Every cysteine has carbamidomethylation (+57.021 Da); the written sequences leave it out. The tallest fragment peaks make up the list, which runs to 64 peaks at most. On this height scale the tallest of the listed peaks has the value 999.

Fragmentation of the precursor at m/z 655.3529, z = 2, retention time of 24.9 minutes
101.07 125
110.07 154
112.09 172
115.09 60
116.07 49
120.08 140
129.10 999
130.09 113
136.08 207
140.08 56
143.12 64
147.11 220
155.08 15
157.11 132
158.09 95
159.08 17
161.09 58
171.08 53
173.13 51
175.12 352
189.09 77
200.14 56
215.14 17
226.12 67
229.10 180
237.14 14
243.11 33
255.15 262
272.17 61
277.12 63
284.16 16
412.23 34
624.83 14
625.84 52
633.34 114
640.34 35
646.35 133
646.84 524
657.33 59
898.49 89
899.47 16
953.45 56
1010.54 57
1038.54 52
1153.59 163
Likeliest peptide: RPGTPSLNQSPR (prob. 90%)
Molecular formula: C54H92N20O18
Calculated mass: 1308.6898 Da
Precursor mass error: +1.1 ppm
Share of listed intensity explained: 42%
Cleavages seen: 4 of 11
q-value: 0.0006
Stretches of unproven order: P2-T4, P5-S10
Assigned peaks: y1 = 175.12, y2 = 272.17, y8 = 898.49, y11 = 1153.59, b4 = 412.23, b10 = 1038.54, y1-18 = 157.11, y1-17 = 158.09, y2-17 = 255.15, b2-17 = 237.14, a10 = 1010.54, precursor-18^2 = 646.35, precursor-17^2 = 646.84, Imm-Q = 101.07, Imm-R-17 = 112.09

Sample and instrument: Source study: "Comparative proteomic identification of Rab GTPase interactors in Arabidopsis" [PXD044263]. The sample is from Arabidopsis thaliana. The study sought candidate interactors of post-Golgi Rab GTPases in Arabidopsis roots. GFP-tagged RAB-A5c, RAB-A2a and RAB-G3f were pulled down with anti-GFP beads from crosslinked microsomes, with untagged wild-type Col-0 plants as control, about three replicates per line. Interactor lists were ranked by comparing the proteomes. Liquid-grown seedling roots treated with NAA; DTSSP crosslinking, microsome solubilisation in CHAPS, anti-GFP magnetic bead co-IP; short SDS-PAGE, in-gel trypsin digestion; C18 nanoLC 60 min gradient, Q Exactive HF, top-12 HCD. Sample conditions: strain: Col-0; material: roots; treatment: naphthyl acetic acid; dose: 5 µM; time: 3 days after treatment (17 days growth); medium: 0.3x Murashige and Skoog, 1% sucrose, liquid; extract: anti-GFP co-immunoprecipitation of crosslinked microsomes. Digestion of the proteins employed trypsin.